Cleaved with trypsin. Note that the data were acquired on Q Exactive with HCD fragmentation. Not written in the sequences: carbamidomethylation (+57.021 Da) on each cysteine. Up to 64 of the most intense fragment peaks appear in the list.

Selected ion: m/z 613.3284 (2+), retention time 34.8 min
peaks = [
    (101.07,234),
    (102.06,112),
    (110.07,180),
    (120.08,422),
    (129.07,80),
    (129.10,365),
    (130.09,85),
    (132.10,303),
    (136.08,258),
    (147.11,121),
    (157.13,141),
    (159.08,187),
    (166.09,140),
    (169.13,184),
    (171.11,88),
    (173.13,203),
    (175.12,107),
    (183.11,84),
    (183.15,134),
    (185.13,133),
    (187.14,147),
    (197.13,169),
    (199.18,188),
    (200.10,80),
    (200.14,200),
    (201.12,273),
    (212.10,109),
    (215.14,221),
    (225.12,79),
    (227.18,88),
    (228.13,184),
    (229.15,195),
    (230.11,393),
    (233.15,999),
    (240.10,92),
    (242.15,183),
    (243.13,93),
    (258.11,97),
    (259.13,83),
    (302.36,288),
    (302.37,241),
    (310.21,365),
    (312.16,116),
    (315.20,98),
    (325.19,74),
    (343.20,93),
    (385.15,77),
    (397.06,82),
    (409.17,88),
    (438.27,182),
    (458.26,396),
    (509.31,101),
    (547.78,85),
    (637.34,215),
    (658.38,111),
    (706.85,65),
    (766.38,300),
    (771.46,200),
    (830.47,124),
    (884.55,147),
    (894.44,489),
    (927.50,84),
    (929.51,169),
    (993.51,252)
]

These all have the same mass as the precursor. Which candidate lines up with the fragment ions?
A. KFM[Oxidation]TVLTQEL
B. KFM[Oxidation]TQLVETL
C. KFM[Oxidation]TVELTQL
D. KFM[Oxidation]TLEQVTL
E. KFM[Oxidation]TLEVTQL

Result: D, KFM[Oxidation]TLEQVTL.

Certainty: 0.99
Fragment matches:
- 233.15: y2
- 894.44: b7
- 120.08: F immonium
- 132.10: y1
- 766.38: b6
- 993.51: b8
- 101.07: Q immonium
- 215.14: y2-18
- 637.34: b5
- 929.51: b8-64
- 102.06: E immonium
- 547.78: b9^2